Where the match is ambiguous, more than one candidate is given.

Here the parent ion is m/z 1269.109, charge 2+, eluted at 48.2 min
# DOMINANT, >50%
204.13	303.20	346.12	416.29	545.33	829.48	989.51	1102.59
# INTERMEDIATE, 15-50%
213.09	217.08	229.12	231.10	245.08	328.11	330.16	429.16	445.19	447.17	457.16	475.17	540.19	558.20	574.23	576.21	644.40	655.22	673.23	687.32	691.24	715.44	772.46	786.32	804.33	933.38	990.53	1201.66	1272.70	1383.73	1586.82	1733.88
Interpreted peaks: nothing assigned
Rank 1: no reliable match
Observed mass: 2536.203 Da

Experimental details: The sample originates from Methylomonas sp. Sample conditions: strain: DH-1; material: cells; medium: nitrate mineral salts medium with 20% methane. Proteins were subjected to digestion with trypsin. The peptide ions were fragmented by HCD; the mass spectrometer was Q Exactive Plus.